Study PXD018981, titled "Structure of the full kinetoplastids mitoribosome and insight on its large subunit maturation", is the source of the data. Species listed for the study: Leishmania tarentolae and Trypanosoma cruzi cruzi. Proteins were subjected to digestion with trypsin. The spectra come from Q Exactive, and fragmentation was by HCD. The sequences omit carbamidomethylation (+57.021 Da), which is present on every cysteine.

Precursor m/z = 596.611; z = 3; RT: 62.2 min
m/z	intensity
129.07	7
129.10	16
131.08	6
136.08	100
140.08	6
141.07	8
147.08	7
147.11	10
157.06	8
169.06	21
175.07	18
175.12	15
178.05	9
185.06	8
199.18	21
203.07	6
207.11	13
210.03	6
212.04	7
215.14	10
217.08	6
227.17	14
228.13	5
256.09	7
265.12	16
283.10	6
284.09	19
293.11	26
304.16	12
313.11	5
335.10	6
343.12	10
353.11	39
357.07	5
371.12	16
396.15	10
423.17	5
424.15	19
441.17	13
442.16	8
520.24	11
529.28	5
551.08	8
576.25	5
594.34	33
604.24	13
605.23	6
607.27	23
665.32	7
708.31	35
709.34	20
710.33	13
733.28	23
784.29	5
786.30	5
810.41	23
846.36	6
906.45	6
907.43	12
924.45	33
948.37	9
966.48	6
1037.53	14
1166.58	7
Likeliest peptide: QGDSAYELNTDQRYK (prob. 99%)
Modifications: none | Elemental formula: C75H114N22O29 | Backbone bonds with an ion: 7 of 14 | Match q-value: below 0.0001 | Source protein: Uncharacterized protein (LtaPh_1612200, A0A640KCQ4) | Position in protein: 153-167 | Protein's organism: Leishmania tarentolae | Precursor neutral mass: 1786.811 Da | Order not shown by the fragments: Q1-A5, T10-D11, Q12-Y14
Matched peaks:
129.10	y1-H2O
136.08	imm Y
147.08	y2-NH3 2+
147.11	y1
169.06	b2-NH3
185.06	int(DS-H2O)
203.07	int(DS)
217.08	int(TD)
228.13	int(LN)
265.12	int(YE-CO)
283.10	b3-H2O
284.09	b3-NH3
293.11	int(YE)
371.12	b4-NH3
441.17	b5-H2O
442.16	b5-NH3
594.34	y4
604.24	b6-H2O
665.32	y10 2+
733.28	b7-H2O
810.41	y6
846.36	b8-H2O
906.45	y7-H2O
907.43	y7-NH3
924.45	y7
1037.53	y8
1166.58	y9
Probably co-isolated: SSPHMDEYMTSSEER, charge 3, m/z 595.91; its peaks: b2 175.07, y1 175.12, y2 304.16, y4 520.24, y5 607.27, y6 708.31, b7 784.29